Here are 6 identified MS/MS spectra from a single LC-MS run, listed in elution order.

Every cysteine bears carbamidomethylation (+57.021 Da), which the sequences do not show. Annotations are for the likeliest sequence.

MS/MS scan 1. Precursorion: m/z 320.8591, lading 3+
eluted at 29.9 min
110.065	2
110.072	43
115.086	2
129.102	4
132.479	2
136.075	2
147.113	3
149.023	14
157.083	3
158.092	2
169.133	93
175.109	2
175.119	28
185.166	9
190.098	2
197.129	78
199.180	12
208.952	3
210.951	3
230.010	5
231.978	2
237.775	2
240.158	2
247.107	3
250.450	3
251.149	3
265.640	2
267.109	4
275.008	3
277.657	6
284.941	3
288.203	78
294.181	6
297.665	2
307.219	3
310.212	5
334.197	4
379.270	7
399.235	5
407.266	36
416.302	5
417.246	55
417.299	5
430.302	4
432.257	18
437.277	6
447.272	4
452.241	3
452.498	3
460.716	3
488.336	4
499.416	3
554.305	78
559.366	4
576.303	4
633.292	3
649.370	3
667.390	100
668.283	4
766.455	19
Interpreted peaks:
- y5, 667.390
- int(PV-CO), 169.133
- y4, 554.305
- int(PV), 197.129
- y2, 288.203
- y3, 417.246
- imm H, 110.072
- b4, 407.266
- y1, 175.119
- y6, 766.455
- y7 2+, 432.257
- a4, 379.270
- b3, 294.181
- y4 2+, 277.657
- int(PVI), 310.212
- y3-H2O, 399.235
- int(HE), 267.109
- int(PVIH), 447.272
- y5 2+, 334.197
- int(IH), 251.149
- y1-NH3, 158.092
Putative peptide: PPVIHELR - 99%
Modifications: none
Organism: Homo sapiens
Residues the ladder does not order: none

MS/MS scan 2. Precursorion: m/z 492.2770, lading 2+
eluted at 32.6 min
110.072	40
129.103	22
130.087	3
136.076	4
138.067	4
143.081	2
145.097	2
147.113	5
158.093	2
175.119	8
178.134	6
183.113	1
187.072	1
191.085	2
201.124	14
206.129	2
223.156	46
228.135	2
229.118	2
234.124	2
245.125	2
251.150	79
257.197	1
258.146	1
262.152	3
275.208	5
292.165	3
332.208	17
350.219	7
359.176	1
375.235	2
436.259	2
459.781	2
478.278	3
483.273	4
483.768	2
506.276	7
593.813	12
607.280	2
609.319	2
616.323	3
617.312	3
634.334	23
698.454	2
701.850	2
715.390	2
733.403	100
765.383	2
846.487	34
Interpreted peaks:
- y6, 733.403
- b2, 251.150
- a2, 223.156
- imm H, 110.072
- y7, 846.487
- y5, 634.334
- b3-H2O, 332.208
- int(LS), 201.124
- y1, 175.119
- b3, 350.219
- y4, 506.276
- parent-H2O 2+, 483.273
- y5-NH3, 617.312
- y2, 262.152
- y5-H2O, 616.323
- b4, 478.278
- y3, 375.235
- parent-NH3 2+, 483.768
- y6-H2O, 715.390
- int(VQ), 228.135
- y2-NH3, 245.125
- y1-NH3, 158.093
- b5, 609.319
- int(LS-H2O), 183.113
- int(VQM), 359.176
Putative peptide: HLVQMLSR - 99%
Modifications: none
Organism: Homo sapiens
Residues the ladder does not order: none

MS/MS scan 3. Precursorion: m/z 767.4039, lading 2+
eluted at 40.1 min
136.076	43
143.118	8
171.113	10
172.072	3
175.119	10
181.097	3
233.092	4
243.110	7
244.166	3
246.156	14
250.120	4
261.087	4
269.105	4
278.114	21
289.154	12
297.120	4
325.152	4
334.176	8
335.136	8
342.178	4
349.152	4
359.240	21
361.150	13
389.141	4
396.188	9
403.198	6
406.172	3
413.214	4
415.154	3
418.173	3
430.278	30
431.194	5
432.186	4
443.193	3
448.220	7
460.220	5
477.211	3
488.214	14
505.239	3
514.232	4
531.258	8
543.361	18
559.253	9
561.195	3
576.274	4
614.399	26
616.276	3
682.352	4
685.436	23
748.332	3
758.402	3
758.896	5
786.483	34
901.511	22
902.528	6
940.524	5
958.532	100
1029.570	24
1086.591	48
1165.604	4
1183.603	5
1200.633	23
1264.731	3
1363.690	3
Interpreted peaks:
- y10, 958.532
- y12, 1086.591
- imm Y, 136.076
- y8, 786.483
- y4, 430.278
- y6, 614.399
- y11, 1029.570
- y7, 685.436
- y13, 1200.633
- y9, 901.511
- int(YN), 278.114
- y3, 359.240
- y5, 543.361
- b5-NH3, 488.214
- y2, 246.156
- b2, 171.113
- y1, 175.119
- b6-NH3, 559.253
- b3, 334.176
- int(YNG), 335.136
- a2, 143.118
- int(NGA), 243.110
- b4, 448.220
- y10-H2O, 940.524
- y13-NH3, 1183.603
- parent-NH3 2+, 758.896
- b4-NH3, 431.194
- b6, 576.274
- int(AYN), 349.152
- y14 2+, 682.352
- int(YN-CO), 250.120
- y14, 1363.690
- int(AYNG), 406.172
- int(NG), 172.072
- b5, 505.239
- parent-H2O 2+, 758.402
- b8, 748.332
- b7-NH3, 616.276
Putative peptide: VAYNGAGDTAALALAR - 99%
Modifications: none
Organism: Homo sapiens
Residues the ladder does not order: V1-A2

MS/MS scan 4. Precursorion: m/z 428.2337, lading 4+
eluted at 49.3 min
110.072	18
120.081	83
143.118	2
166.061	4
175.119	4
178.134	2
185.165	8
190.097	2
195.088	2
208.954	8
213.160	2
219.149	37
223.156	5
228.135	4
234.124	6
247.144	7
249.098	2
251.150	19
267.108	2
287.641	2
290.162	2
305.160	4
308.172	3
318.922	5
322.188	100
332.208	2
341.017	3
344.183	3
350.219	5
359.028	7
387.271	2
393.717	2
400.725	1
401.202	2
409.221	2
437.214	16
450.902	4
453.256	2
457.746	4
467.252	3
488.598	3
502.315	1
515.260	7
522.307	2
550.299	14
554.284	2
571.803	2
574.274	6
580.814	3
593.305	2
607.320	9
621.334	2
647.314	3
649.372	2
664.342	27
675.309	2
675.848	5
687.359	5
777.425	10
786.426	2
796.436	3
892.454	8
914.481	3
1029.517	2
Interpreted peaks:
- y2, 322.188
- imm F, 120.081
- a2, 219.149
- y5, 664.342
- int(LH), 251.150
- imm H, 110.072
- y3, 437.214
- y4, 550.299
- y6, 777.425
- y10 2+, 607.320
- int(VL-CO), 185.165
- b2, 247.144
- int(VLH), 350.219
- int(LH-CO), 223.156
- y11 2+, 675.848
- y1, 175.119
- int(LN), 228.135
- y7 2+, 457.746
- y11 3+, 450.902
- y2-NH3, 305.160
- y5-NH3, 647.314
- b8 2+, 467.252
- int(LHG), 308.172
- b7, 796.436
- y7, 914.481
- b10 2+, 580.814
- y12 3+, 488.598
- int(HG), 195.088
- int(EH), 267.108
- int(VL), 213.160
- int(EH-H2O), 249.098
Putative peptide: FVLHGLEHLNLDFR - 99%
Modifications: none
Organism: Homo sapiens
Residues the ladder does not order: F1-V2, G5-E7

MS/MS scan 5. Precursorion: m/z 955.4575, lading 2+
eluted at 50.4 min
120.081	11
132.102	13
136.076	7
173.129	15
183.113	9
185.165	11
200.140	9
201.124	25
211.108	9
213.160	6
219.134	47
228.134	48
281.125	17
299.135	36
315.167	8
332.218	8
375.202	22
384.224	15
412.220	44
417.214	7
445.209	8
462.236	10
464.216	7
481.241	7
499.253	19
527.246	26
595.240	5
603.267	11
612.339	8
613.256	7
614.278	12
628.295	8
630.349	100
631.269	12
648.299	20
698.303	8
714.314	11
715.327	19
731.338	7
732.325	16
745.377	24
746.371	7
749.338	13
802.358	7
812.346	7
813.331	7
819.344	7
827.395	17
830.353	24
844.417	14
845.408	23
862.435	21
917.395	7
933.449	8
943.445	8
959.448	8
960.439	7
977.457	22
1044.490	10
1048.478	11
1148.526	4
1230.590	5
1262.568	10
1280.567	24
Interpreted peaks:
- y6, 630.349
- b2, 228.134
- y2, 219.134
- int(PSNL), 412.220
- int(PSN), 299.135
- y2-H2O, 201.124
- y7, 745.377
- b12, 1280.567
- b8-NH3, 845.408
- b9, 977.457
- b3, 375.202
- b8, 862.435
- b6, 648.299
- int(PSNLS), 499.253
- int(PSN-H2O), 281.125
- b7-NH3, 732.325
- b8-H2O, 844.417
- y1, 132.102
- b7, 749.338
- b6-NH3, 631.269
- y10, 1048.478
- imm F, 120.081
- b12-H2O, 1262.568
- b4, 462.236
- a2, 200.140
- b2-NH3, 211.108
- y6-H2O, 612.339
- y9, 933.449
- b9-H2O, 959.448
- y3, 332.218
- int(SNL), 315.167
- b4-NH3, 445.209
- b7-H2O, 731.338
- b9-NH3, 960.439
Putative peptide: LNFSGETLDSTDPSNLSL - 99%
Modifications: none
Organism: Homo sapiens
Residues the ladder does not order: L1-N2, G5-E6, S10-T11, P13-N15

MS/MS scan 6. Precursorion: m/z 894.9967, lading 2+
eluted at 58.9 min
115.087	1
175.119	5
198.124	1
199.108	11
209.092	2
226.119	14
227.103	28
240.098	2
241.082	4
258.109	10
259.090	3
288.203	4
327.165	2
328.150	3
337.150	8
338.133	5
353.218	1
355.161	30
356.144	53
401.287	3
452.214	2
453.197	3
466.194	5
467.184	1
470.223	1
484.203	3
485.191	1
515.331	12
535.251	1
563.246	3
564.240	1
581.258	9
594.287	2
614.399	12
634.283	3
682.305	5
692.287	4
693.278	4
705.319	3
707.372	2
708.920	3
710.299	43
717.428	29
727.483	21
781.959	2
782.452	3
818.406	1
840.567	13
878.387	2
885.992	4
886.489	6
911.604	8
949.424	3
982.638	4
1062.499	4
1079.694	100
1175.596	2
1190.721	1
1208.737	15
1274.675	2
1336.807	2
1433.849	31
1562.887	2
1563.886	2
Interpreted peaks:
- y10, 1079.694
- b3, 356.144
- b6, 710.299
- y13, 1433.849
- int(EPQ), 355.161
- y13 2+, 717.428
- b2, 227.103
- y6, 727.483
- y11, 1208.737
- int(PQ), 226.119
- y7, 840.567
- y5, 614.399
- y4, 515.331
- a2, 199.108
- int(QE), 258.109
- b5, 581.258
- y8, 911.604
- int(EPQ-H2O), 337.150
- parent-NH3 2+, 886.489
- y1, 175.119
- b3-H2O, 338.133
- a6, 682.305
- parent-H2O 2+, 885.992
- b6-NH3, 693.278
- int(EE-H2O), 241.082
- y2, 288.203
- b6-H2O, 692.287
- y9, 982.638
- a3, 328.150
- b5-H2O, 563.246
- y3, 401.287
- b9, 949.424
- int(EE), 259.090
- b4, 453.197
- y13-NH3 2+, 708.920
- int(EEPQ), 484.203
- y14 13C, 1563.886
- b2-H2O, 209.092
- y12, 1336.807
- b11, 1175.596
- b8, 878.387
- int(PQEPAA), 594.287
- y14, 1562.887
- int(PQEP), 452.214
- b12, 1274.675
- int(QE-H2O), 240.098
- y11-H2O, 1190.721
- int(PAAI), 353.218
- int(PQ-CO), 198.124
Putative peptide: PEEPQEPAAIIVNLLR - 99%
Modifications: none
Organism: Homo sapiens
Residues the ladder does not order: P1-E2

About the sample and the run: The biological material was derived from Homo sapiens. MS2 fragmentation method: HCD.